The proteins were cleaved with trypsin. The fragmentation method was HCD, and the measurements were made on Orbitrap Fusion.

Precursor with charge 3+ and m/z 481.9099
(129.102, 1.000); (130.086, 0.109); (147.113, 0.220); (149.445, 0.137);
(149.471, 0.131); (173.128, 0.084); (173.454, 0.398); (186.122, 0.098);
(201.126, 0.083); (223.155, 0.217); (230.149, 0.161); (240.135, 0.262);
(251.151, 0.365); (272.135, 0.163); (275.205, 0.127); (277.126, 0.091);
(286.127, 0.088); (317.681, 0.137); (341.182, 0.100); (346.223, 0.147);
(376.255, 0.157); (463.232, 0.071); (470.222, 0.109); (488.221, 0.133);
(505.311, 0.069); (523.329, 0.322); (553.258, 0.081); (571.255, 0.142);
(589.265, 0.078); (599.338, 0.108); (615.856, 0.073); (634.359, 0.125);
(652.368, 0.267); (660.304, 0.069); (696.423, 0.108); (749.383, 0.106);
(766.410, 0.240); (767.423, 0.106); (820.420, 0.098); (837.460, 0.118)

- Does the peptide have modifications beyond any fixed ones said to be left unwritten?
  Yes, namely oxidation on M3.

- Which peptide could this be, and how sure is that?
  EKM(ox)TTANEFTKK, high

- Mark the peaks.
  y1-H2O 129.102; y1-NH3 130.086; y1 147.113; a2 230.149; b2-H2O 240.135; y2 275.205; y5-H2O++ 317.681; b3-CH4SO 341.182; y3 376.255; b4-H2O 488.221; y4-H2O 505.311; y4 523.329; b5-H2O 589.265; y5-H2O 634.359; y5 652.368; b6-H2O 660.304; y6-NH3 749.383; y6 766.410; y7-NH3 820.420